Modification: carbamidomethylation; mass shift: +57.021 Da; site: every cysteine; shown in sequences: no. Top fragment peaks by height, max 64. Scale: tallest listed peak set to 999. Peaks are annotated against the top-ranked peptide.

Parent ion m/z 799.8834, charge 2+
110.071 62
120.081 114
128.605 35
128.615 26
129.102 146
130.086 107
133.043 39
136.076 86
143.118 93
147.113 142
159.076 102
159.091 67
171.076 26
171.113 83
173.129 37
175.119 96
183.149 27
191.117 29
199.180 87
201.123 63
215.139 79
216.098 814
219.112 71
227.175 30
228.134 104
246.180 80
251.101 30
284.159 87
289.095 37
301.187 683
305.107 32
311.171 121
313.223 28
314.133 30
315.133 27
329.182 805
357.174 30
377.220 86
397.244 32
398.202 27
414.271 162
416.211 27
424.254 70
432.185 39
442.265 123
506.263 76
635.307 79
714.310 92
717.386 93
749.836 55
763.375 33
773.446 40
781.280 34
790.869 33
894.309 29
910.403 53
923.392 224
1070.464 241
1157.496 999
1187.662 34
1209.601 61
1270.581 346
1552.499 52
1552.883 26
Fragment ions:
147.11 → y1+ +K
246.18 → y2+ +V
377.22 → y3+ +M
506.26 → y4+ +E
635.31 → y5+ +E
923.39 → y7+ +CQ
1070.46 → y8+ +F
1157.50 → y9+ +S
1270.58 → y10+ +I
159.08 → b2+ +TG
216.10 → b3+ +G
329.18 → b4+ +L
442.27 → b5+ +I
129.10 → y1-H2O+
130.09 → y1-NH3+
311.17 → b4-H2O+
424.25 → b5-H2O+
301.19 → a4+
414.27 → a5+
790.87 → precursor-H2O++
143.12 → int(GL-CO)
171.11 → int(GL)
173.13 → int(IS-CO)
199.18 → int(LI-CO)
201.12 → int(IS)
227.18 → int(LI)
228.13 → int(GGL)
289.10 → int(CQ)
120.08 → immonium F
133.04 → immonium C(cam)
Possible identities:
* TGGLISFCQEEMVK - almost certain
Modifications: only the fixed ones | Molecular formula: C68H111N17O23S2 | Monoisotopic mass: 1597.7480 Da | Error: +2.6 ppm | Cleavages seen: 11 of 13 | Protein's organism: Psylliodes chrysocephalus | Precursor neutral mass: 1597.752 Da | Order taken from the database: T1-G2, C8-Q9

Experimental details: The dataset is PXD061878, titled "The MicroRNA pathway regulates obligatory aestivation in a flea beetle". Sample origin: Psylliodes chrysocephalus. Conditions of this sample: material: whole body, adult females (pool of 4). The peptides come from proteins digested with trypsin. Fragmentation: HCD; instrument: Q Exactive.